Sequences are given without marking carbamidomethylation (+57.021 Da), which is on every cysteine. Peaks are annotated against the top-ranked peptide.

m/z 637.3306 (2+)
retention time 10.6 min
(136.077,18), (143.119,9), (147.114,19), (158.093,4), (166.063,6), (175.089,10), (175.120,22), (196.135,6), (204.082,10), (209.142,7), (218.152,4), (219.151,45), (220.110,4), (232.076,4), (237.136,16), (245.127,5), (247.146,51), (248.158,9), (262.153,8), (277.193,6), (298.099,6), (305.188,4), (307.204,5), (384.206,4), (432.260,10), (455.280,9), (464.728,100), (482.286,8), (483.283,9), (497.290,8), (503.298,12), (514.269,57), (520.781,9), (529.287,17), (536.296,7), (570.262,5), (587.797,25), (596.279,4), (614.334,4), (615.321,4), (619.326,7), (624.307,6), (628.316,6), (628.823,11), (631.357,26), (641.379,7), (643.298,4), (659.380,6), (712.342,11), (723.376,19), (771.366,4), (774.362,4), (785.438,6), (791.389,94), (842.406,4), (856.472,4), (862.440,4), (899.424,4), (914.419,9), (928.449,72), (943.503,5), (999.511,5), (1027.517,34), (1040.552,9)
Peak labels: y1-NH3+ at 158.093, y1+ at 175.120, VH-CO internal at 209.142, a2+ at 219.151, VH internal at 237.136, y2-NH3+ at 245.127, b2+ at 247.146, y2+ at 262.153, HC internal at 298.099, FVH internal at 384.206, y4+ at 432.260, y8++ at 464.728, y5+ at 503.298, y10++ at 587.797, y6-NH3+ at 614.334, prec-NH3++ at 628.823, y6+ at 631.357, b6+ at 771.366, y7-NH3+ at 774.362, y7+ at 791.389, b7+ at 842.406, b8+ at 899.424, y8+ at 928.449, y9+ at 1027.517
Best candidate: VFVHCQAGISR
Conf.: 0.99
Mods: only the fixed ones | Formula: C55H88N18O15S | Calculated monoisotopic mass: 1272.6397 Da | Precursor error: +5.4 ppm | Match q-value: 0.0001 | Species: Homo sapiens | Measured neutral mass: 1272.647 Da | Order not shown by the fragments: none

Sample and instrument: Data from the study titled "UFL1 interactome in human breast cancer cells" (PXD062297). The sample was obtained from Homo sapiens. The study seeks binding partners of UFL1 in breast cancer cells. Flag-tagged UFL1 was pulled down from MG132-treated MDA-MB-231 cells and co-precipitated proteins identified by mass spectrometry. Sample conditions: strain: MDA-MB-231; material: cells; genotype: stable expression of Flag-UFL1; treatment: MG132; anti-Flag pull-down of Flag-UFL1; time: 6 h MG132; extract: anti-Flag immunoprecipitate, in-gel tryptic digest. Digestion enzyme: trypsin. Acquisition: HCD on Q Exactive.